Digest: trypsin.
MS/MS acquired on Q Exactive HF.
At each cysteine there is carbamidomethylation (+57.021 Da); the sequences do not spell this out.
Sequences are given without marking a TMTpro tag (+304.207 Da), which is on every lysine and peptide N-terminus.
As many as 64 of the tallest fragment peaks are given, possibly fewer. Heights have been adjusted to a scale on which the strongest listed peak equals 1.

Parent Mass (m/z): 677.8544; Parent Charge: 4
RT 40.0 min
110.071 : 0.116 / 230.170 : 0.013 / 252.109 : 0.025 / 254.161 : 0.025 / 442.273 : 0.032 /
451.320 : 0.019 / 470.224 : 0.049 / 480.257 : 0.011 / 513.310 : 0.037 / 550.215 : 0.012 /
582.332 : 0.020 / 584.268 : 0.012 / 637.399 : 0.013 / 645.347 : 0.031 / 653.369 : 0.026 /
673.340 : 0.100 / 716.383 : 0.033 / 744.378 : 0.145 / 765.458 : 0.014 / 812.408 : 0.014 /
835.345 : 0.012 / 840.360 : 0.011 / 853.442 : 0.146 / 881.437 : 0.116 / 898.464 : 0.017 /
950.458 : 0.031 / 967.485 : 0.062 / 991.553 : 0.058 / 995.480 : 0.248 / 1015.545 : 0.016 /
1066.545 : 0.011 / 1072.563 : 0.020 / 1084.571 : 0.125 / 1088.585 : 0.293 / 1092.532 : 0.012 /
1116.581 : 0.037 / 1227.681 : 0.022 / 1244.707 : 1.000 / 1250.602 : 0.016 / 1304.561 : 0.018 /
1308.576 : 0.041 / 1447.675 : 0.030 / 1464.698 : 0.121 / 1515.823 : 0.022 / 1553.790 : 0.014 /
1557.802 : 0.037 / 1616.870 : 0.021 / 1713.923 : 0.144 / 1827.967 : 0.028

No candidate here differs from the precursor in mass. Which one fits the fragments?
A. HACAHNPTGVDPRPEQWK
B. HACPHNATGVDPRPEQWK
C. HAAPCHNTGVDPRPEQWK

HACAHNPTGVDPRPEQWK, candidate A. Totals of matched b and y ions: 18 for A, 13 for B and 12 for C.

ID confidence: 99%
Fragment annotation: {"y7": 1244.707, "b6": 995.480, "a5": 853.442, "b4": 744.378, "y12": 1713.923, "b11": 1464.698, "H immonium": 110.071, "b5": 881.437, "b3": 673.340, "a6": 967.485, "y5": 991.553, "internal PTGVD": 470.224, "b2": 513.310, "a4": 716.383, "b1": 442.273, "a3": 645.347, "b11-NH3": 1447.675, "y13": 1827.967, "internal HN": 252.109, "internal PR": 254.161, "y7-NH3": 1227.681, "y10": 1515.823, "y11": 1616.870, "y1": 451.320, "b9": 1250.602, "y3": 765.458, "y2": 637.399, "b7": 1092.532, "internal PRPE": 480.257}